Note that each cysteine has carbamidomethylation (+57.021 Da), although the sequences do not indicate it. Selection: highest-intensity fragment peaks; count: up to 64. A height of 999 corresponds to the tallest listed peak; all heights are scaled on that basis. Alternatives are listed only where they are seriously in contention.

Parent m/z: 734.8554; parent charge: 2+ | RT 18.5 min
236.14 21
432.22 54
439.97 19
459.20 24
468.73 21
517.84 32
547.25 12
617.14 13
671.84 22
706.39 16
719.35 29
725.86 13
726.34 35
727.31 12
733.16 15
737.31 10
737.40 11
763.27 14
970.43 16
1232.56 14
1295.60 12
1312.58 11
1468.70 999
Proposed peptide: RLTEAYTSDAADR
ID confidence: fairly confident
Close rivals: none
Mods: none
Formula: C60H97N19O24
Calculated mass: 1467.6954 Da
Error: +0.6 ppm
Explained intensity: 80%
Bonds covered: 3 of 12
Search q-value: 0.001
Species: Caulobacter vibrioides
Neutral mass: 1467.696 Da
Order not fixed by the main ion series: L2-S8, A10-R13
Peak identities: 432.22: y4 | 547.25: y5 | 725.86: precursor-H2O^2+ | 726.34: precursor-NH3^2+ | 1295.60: y12-NH3 | 1312.58: y12 | 1468.70: precursor

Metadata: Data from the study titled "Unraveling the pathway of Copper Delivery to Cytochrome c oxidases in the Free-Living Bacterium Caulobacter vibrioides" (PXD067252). The origin of the sample is Caulobacter vibrioides NA1000. Recorded for this sample: strain: NA1000; material: whole cells. The proteins underwent trypsin digestion. Instrument for these spectra: timsTOF Pro.